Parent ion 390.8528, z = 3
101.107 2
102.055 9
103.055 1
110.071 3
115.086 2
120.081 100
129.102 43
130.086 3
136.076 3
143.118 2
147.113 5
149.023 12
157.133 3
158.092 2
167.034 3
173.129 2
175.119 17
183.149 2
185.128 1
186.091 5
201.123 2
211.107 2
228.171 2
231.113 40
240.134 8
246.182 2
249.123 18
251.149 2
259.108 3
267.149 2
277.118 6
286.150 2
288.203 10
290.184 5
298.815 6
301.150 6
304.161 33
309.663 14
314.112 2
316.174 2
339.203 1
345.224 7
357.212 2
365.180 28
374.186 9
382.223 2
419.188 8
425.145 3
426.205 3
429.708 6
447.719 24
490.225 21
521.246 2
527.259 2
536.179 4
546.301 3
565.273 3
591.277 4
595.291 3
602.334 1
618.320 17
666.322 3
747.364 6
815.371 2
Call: EFFEKADER
Est. probability: 0.99
Share of listed intensity explained: 60% | Backbone bonds with an ion: 7 of 8 | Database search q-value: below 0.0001 | Neutral mass: 1169.537 Da | Stretches of unproven order: E1-F2
Assigned peaks:
y1	175.119
y2	304.161
y3	419.188
y4	490.225
y5	618.320
y5++	309.663
y6	747.364
y6++	374.186
y7++	447.719
y7+++	298.815
b2	277.118
y1-NH3	158.092
y2-H2O	286.150
y5-NH3++	301.150
y6-H2O++	365.180
b2-H2O	259.108
a1	102.055
a2	249.123
immonium K	101.107
immonium F	120.081

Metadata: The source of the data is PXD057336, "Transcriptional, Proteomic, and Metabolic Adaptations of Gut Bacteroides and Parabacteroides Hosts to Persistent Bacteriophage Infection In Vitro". Enzyme: trypsin. These are HCD spectra acquired on Orbitrap Exploris 480.